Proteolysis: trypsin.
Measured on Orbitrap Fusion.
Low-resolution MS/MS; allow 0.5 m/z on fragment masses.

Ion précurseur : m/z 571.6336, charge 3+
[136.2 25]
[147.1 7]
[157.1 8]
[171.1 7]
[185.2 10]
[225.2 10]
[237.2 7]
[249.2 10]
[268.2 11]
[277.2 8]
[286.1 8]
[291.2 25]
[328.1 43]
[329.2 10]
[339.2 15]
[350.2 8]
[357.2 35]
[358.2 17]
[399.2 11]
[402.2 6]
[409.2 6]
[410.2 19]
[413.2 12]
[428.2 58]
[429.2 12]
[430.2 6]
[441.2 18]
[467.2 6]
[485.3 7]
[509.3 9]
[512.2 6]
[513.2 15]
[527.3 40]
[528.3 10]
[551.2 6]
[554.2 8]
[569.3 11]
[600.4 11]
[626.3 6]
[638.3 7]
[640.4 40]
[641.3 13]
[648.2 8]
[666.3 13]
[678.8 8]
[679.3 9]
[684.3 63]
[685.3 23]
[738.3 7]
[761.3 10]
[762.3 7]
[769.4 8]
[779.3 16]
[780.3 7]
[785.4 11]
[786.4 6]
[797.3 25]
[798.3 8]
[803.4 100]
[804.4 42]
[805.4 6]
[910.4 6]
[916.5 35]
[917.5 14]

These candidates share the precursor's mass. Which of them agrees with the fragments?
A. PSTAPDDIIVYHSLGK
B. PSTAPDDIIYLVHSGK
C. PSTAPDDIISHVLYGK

Result: B, PSTAPDDIIYLVHSGK.

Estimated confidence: 99%
Marked peaks:
- 136.2: immonium Y
- 147.1: y(1)
- 157.1: a(2)
- 185.2: b(2)
- 268.2: b(3)-H2O
- 286.1: b(3)
- 291.2: y(3)
- 339.2: b(4)-H2O
- 357.2: b(4)
- 399.2: b(8)++
- 402.2: y(7)++
- 410.2: y(4)-H2O
- 428.2: y(4)
- 429.2: y(4) iso1
- 509.3: y(5)-H2O
- 527.3: y(5)
- 528.3: y(5) iso1
- 551.2: b(6)-H2O
- 569.3: b(6)
- 640.4: y(6)
- 641.3: y(6) iso1
- 666.3: b(7)-H2O
- 679.3: y(12)++
- 684.3: b(7)
- 685.3: b(7) iso1
- 785.4: y(7)-H2O
- 797.3: b(8)
- 798.3: b(8) iso1
- 803.4: y(7)
- 804.4: y(7) iso1
- 910.4: b(9)
- 916.5: y(8)
- 917.5: y(8) iso1